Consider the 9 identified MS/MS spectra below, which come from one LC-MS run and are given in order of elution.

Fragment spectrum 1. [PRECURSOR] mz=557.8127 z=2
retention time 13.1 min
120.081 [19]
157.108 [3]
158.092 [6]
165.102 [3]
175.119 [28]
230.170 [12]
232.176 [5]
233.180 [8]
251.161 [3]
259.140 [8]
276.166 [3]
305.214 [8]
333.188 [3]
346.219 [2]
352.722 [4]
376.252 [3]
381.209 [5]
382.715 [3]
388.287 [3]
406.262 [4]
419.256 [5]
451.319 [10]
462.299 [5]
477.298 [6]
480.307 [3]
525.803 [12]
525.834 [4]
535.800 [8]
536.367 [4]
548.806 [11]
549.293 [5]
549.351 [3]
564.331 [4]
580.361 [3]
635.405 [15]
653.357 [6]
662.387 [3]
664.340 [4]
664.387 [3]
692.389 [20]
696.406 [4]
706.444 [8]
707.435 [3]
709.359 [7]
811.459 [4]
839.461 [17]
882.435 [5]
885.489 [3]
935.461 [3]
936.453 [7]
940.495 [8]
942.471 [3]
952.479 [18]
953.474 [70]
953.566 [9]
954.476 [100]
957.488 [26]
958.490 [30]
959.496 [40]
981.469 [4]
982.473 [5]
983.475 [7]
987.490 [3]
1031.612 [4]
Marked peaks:
  175.119 y1
  276.166 y2
  709.359 y6
  406.262 b1
  477.298 b2
  564.331 b3
  692.389 b4
  839.461 b5
  940.495 b6
  157.108 y1-H2O
  158.092 y1-NH3
  259.140 y2-NH3
  811.459 a5
  548.806 precursor-H2O(2+)
  549.293 precursor-NH3(2+)
  120.081 immonium F
  305.214 cleaved tag
Peptide: [TMTpro]-TASQFTR
Estimated confidence: 95%

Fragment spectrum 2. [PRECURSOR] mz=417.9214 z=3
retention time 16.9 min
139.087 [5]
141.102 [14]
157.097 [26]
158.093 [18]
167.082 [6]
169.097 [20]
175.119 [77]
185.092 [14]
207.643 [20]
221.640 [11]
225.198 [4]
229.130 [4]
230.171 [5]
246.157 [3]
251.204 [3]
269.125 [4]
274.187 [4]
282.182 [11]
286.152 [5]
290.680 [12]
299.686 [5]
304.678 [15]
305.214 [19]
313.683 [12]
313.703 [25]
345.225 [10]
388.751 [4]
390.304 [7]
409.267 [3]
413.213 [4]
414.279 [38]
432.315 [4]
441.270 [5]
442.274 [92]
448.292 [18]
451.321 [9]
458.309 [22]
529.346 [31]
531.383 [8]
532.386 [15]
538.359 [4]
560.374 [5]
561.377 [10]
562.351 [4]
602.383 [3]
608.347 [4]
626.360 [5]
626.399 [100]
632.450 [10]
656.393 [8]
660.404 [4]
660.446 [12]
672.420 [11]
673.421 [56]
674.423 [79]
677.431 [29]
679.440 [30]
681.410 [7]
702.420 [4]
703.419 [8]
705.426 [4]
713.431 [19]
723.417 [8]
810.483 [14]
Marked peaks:
  175.119 y1
  246.157 y2
  345.225 y3
  458.309 y4
  529.346 y5
  626.399 y6
  313.703 y6(2+)
  713.431 y7
  810.483 y8
  442.274 b1
  221.640 b1(2+)
  626.360 b3
  313.683 b3(2+)
  723.417 b4
  158.093 y1-NH3
  229.130 y2-NH3
  608.347 b3-H2O
  304.678 b3-H2O(2+)
  414.279 a1
  141.102 internal PA-CO
  157.097 internal PS-CO
  167.082 internal PS-H2O
  169.097 internal PA
  185.092 internal PS
  282.182 internal PAI
  305.214 cleaved tag
Peptide: [TMTpro]-HPSPAIVAR
Estimated confidence: 99%

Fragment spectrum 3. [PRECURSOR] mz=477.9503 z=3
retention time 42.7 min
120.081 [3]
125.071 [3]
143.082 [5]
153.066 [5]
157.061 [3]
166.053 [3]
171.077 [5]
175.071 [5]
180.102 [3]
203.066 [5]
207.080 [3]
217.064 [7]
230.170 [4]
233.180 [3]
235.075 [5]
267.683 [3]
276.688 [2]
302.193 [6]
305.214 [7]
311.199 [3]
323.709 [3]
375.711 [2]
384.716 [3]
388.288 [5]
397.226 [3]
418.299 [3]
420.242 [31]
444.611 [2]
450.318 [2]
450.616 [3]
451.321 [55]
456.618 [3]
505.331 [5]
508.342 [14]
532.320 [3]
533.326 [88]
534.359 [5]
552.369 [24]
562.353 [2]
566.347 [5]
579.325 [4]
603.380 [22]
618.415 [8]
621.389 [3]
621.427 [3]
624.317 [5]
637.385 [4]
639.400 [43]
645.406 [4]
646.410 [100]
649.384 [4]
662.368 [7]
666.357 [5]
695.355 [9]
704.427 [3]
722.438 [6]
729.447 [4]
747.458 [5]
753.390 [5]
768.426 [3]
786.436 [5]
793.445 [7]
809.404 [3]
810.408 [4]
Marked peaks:
  451.321 y1
  552.369 y2
  276.688 y2(2+)
  639.400 y3
  786.436 y4
  420.242 b1
  533.326 b2
  646.410 b3
  793.445 b4
  534.359 y2-H2O
  267.683 y2-H2O(2+)
  621.389 y3-H2O
  311.199 y3-H2O(2+)
  722.438 y4-CH4SO
  768.426 y4-H2O
  384.716 y4-H2O(2+)
  729.447 b4-CH4SO
  505.331 a2
  618.415 a3
  456.618 precursor-CH4SO(3+)
  207.080 internal M[Oxidation]S-CO
  217.064 internal M[Oxidation]S-H2O
  235.075 internal M[Oxidation]S
  305.214 cleaved tag
Peptide: [TMTpro]-DLLM[Oxidation]STK[TMTpro]
Estimated confidence: 99%

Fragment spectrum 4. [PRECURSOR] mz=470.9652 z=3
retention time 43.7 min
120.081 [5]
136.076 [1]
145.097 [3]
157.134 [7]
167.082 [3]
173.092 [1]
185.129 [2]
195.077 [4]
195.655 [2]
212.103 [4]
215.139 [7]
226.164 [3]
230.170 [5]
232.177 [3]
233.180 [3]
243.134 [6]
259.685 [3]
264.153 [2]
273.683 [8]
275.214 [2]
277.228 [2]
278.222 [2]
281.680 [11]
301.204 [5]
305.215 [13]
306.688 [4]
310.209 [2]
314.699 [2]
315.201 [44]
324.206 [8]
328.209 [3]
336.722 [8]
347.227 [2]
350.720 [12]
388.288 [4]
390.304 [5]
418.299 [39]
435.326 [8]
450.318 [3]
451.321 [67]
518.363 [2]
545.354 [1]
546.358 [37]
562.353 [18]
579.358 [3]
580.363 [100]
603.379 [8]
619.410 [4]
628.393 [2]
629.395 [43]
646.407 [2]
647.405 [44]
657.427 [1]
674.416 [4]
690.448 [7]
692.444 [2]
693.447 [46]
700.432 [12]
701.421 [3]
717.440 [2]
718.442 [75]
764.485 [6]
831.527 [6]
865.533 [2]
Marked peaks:
  451.321 y1
  226.164 y1(2+)
  580.363 y2
  693.447 y3
  347.227 y3(2+)
  764.485 y4
  865.533 y5
  418.299 b1
  546.358 b2
  647.405 b3
  718.442 b4
  831.527 b5
  562.353 y2-H2O
  281.680 y2-H2O(2+)
  629.395 b3-H2O
  700.432 b4-H2O
  701.421 b4-NH3
  390.304 a1
  518.363 a2
  619.410 a3
  690.448 a4
  145.097 internal TA-CO
  157.134 internal AI-CO
  173.092 internal TA
  185.129 internal AI
  215.139 internal IE-CO
  243.134 internal IE
  305.215 cleaved tag
Peptide: [TMTpro]-LQTAIEK[TMTpro]
Estimated confidence: 98%

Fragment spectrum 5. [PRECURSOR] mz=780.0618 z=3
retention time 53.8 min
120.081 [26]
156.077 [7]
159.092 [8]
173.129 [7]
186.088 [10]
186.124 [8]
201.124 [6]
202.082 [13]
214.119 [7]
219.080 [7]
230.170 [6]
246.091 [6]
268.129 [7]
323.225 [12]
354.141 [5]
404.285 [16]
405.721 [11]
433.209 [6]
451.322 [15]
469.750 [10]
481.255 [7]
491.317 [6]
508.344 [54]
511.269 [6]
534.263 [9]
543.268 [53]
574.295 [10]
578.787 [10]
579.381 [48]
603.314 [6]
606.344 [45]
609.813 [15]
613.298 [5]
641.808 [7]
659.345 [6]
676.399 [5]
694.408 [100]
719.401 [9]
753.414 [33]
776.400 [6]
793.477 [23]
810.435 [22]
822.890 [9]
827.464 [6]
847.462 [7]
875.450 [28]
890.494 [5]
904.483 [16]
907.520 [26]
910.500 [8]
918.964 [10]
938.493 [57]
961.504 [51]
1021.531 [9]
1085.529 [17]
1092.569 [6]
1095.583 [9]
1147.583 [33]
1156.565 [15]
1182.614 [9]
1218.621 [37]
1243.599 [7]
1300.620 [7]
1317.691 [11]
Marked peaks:
  451.322 y1
  508.344 y2
  579.381 y3
  694.408 y4
  793.477 y5
  907.520 y6
  1095.583 y8
  1182.614 y9
  404.285 b1
  491.317 b2
  606.344 b3
  753.414 b4
  810.435 b5
  938.493 b6
  1085.529 b7
  1156.565 b8
  1243.599 b9
  1300.620 b10
  676.399 y4-H2O
  890.494 y6-NH3
  1021.531 y7-NH3
  511.269 y7-NH3(2+)
  1092.569 b8-CH4SO
  910.500 a6
  186.088 internal GQ
  186.124 internal NV-CO
  214.119 internal NV
  219.080 internal M[Oxidation]A
  246.091 internal MN
  120.081 immonium F
Peptide: [TMTpro]-VSDFGQM[Oxidation]ASGMNVDAGK[TMTpro]
Estimated confidence: 99%

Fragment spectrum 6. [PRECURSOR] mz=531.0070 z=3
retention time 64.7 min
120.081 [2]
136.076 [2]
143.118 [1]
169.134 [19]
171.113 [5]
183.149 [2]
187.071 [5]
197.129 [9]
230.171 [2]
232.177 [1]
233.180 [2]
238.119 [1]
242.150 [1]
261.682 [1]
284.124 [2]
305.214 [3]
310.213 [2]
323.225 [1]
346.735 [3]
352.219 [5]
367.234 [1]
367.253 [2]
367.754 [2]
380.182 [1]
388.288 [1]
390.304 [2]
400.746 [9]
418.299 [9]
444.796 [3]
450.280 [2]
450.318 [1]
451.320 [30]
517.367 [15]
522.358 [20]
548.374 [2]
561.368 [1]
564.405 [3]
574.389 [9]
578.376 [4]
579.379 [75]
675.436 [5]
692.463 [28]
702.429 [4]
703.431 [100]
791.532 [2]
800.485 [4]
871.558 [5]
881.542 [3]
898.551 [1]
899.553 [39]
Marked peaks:
  451.320 y1
  522.358 y2
  261.682 y2(2+)
  579.379 y3
  692.463 y4
  346.735 y4(2+)
  791.532 y5
  444.796 y6(2+)
  418.299 b1
  517.367 b2
  574.389 b3
  703.431 b4
  800.485 b5
  899.553 b6
  561.368 y3-H2O
  675.436 y4-NH3
  871.558 y6-NH3
  881.542 b6-H2O
  390.304 a1
  143.118 internal LG-CO
  169.134 internal PV-CO
  171.113 internal LG
  187.071 internal GE
  197.129 internal PV
  242.150 internal LGA
  284.124 internal GEP
  310.213 internal PVL
  367.234 internal PVLG
  305.214 cleaved tag
Peptide: [TMTpro]-LVGEPVLGAK[TMTpro]
Estimated confidence: 99%

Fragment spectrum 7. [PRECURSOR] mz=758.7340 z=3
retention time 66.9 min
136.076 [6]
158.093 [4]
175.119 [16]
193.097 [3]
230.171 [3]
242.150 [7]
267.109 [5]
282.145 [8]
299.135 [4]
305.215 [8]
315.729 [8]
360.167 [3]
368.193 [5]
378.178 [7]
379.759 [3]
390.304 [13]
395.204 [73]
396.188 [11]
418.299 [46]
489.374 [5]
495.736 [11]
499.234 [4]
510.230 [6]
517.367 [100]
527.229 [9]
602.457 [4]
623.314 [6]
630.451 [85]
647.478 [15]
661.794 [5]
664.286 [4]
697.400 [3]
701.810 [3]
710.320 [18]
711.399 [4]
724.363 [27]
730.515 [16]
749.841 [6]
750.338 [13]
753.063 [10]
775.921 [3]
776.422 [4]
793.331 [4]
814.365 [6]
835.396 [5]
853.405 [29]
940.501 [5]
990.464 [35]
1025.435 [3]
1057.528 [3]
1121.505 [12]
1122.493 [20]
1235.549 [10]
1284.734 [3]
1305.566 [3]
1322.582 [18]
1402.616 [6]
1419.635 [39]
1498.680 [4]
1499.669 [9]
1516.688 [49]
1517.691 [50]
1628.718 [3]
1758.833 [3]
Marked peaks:
  175.119 y1
  395.204 y3
  510.230 y4
  623.314 y5
  724.363 y6
  853.405 y7
  990.464 y8
  495.736 y8(2+)
  1121.505 y9
  1235.549 y10
  1322.582 y11
  661.794 y11(2+)
  1419.635 y12
  710.320 y12(2+)
  1516.688 y13
  418.299 b1
  517.367 b2
  630.451 b3
  1284.734 b9
  711.399 b10(2+)
  775.921 b11(2+)
  940.501 b14(2+)
  158.093 y1-NH3
  378.178 y3-NH3
  835.396 y7-H2O
  1402.616 y12-NH3
  701.810 y12-NH3(2+)
  1498.680 y13-H2O
  1499.669 y13-NH3
  749.841 y13-H2O(2+)
  750.338 y13-NH3(2+)
  814.365 y14-NH3(2+)
  390.304 a1
  489.374 a2
  602.457 a3
  753.063 precursor-NH3(3+)
  242.150 internal LQ
  267.109 internal HE
  282.145 internal PPS
  299.135 internal PSN
  396.188 internal PPSN
  527.229 internal PPSNM
  664.286 internal PPSNMH
  136.076 immonium Y
  305.215 cleaved tag
  776.422 b11(2+) isotope
  1517.691 y13 isotope
Peptide: [TMTpro]-LVLQPPSNMHETLDGYR
Estimated confidence: 99%

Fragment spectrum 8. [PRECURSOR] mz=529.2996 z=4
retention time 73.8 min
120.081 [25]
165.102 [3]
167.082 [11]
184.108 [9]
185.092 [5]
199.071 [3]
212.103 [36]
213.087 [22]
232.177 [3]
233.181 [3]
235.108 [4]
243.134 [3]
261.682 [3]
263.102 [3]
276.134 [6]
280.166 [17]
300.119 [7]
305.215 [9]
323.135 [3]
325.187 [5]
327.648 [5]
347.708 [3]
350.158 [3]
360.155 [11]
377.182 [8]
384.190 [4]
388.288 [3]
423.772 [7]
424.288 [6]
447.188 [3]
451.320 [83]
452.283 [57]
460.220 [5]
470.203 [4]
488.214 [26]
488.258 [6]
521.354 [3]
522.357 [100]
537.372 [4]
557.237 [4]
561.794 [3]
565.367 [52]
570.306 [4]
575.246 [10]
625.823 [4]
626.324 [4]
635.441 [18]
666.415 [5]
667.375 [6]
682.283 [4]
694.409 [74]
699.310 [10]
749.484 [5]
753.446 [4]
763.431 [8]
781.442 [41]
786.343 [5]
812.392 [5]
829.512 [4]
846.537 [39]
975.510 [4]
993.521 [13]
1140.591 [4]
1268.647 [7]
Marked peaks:
  451.320 y1
  522.357 y2
  261.682 y2(2+)
  635.441 y3
  749.484 y4
  846.537 y5
  423.772 y5(2+)
  667.375 y9(2+)
  452.283 b1
  565.367 b2
  694.409 b3
  781.442 b4
  993.521 b6
  1140.591 b7
  1268.647 b8
  829.512 y5-NH3
  763.431 b4-H2O
  975.510 b6-H2O
  424.288 a1
  537.372 a2
  666.415 a3
  753.446 a4
  167.082 internal SP-H2O
  184.108 internal PN-CO
  185.092 internal SP
  212.103 internal PN
  213.087 internal PD
  235.108 internal DF-CO
  243.134 internal LE
  263.102 internal DF
  276.134 internal FQ
  300.119 internal SPD
  325.187 internal PNI
  360.155 internal PDF
  447.188 internal SPDF
  488.214 internal PDFQ
  699.310 internal PDFQPN
  120.081 immonium F
  305.215 cleaved tag
Peptide: [TMTpro]-FLESPDFQPNIAK[TMTpro]
Estimated confidence: 99%

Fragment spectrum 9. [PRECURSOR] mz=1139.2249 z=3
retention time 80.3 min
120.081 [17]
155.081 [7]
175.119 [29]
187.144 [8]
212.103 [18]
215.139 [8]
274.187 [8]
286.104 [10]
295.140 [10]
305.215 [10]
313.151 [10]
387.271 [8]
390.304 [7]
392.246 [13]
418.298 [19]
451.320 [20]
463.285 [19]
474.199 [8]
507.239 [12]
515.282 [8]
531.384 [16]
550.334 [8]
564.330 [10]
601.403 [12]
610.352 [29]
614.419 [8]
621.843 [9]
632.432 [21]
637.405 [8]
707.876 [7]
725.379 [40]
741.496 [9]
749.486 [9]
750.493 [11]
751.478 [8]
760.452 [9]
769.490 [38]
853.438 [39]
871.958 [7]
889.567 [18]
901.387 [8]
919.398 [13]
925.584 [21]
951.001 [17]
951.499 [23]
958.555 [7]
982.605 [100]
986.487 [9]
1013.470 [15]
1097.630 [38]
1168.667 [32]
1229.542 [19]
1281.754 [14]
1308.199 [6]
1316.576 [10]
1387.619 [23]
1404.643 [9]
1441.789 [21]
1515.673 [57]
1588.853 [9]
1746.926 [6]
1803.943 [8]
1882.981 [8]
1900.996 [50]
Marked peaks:
  175.119 y1
  274.187 y2
  387.271 y3
  601.403 y5
  925.584 y8
  982.605 y9
  1097.630 y10
  1168.667 y11
  1281.754 y12
  1441.789 y13
  1588.853 y14
  1746.926 y16
  1803.943 y17
  1900.996 y18
  951.001 y18(2+)
  392.246 b1
  463.285 b2
  610.352 b3
  725.379 b4
  853.438 b5
  1013.470 b6
  1229.542 b8
  1316.576 b9
  1387.619 b10
  1515.673 b11
  1882.981 y18-H2O
  155.081 internal PG
  187.144 internal LT-CO
  212.103 internal PN
  215.139 internal LT
  313.151 internal PGGT
  120.081 immonium F
  305.215 cleaved tag
  951.499 y18(2+) isotope
Peptide: [TMTpro]-SAFDQC[Carbamidomethyl]TDSAQPGGTFC[Carbamidomethyl]LADGPNLTLLVR
Estimated confidence: 99%

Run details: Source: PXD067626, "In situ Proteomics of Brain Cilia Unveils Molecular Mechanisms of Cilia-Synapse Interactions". Organism of origin: Mus musculus. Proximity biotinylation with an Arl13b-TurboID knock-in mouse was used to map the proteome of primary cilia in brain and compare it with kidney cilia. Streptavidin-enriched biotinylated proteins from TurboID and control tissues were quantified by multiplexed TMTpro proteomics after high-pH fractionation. Sample details: extract: streptavidin-enriched biotinylated proteins; fraction: fraction 7. Digest: trypsin. Peptides were fragmented with HCD.